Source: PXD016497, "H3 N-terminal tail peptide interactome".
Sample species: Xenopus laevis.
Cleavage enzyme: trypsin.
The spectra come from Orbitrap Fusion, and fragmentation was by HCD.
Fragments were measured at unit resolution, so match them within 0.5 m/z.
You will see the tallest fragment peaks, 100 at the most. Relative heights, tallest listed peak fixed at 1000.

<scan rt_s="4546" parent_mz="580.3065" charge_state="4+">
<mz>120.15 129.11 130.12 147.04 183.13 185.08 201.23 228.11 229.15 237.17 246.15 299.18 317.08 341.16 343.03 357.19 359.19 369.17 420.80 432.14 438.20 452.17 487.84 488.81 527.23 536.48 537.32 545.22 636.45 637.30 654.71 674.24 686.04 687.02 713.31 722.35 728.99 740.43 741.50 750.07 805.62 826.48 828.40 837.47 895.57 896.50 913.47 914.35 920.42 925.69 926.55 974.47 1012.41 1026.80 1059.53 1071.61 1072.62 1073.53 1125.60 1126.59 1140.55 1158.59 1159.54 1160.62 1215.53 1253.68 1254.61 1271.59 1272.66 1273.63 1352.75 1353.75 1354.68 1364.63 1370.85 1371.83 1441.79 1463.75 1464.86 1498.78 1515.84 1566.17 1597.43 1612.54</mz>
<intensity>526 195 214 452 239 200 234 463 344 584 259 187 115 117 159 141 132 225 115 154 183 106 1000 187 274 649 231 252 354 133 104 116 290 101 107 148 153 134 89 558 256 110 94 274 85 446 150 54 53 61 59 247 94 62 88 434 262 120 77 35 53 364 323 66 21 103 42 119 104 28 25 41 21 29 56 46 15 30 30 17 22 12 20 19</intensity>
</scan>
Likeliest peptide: LDSASAFQGAVISPHYDSLLVK
Probability correct: 99%
Next best: -
Formula: C105H164N26O33; Matched intensity: 63%; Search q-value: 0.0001; Residues whose order the peaks leave open: L1-A6, F7-Q8, Y16-S18
Identified fragments:
- 147.04: y1+ +K
- 246.15: y2+ +V
- 237.17: y4++ +LL
- 837.47: y7+ +YDS
- 974.47: y8+ +H
- 487.84: y8++
- 1071.61: y9+ +P
- 536.48: y9++
- 1158.59: y10+ +S
- 1271.59: y11+ +I
- 636.45: y11++
- 1370.85: y12+ +V
- 686.04: y12++
- 1441.79: y13+ +A
- 1498.78: y14+ +G
- 750.07: y14++
- 545.22: b6+
- 1160.62: b12+
- 129.11: y1-H2O+
- 130.12: y1-NH3+
- 228.11: y2-H2O+
- 341.16: y3-H2O+
- 1140.55: y10-H2O+
- 1253.68: y11-H2O+
- 1352.75: y12-H2O+
- 1353.75: y12-NH3+
- 369.17: b4-H2O+
- 527.23: b6-H2O+
- 1463.75: b15-H2O+
- 920.42: a10+
- 359.19: y3+ or a4+
- 674.24: y6+ or b7-H2O+
- 120.15: Imm-F
- 1072.62: y9+ 13C
- 1159.54: y10+ 13C
- 1272.66: y11+ 13C
- 1354.68: y12-NH3+ 13C
- 1371.83: y12+ 13C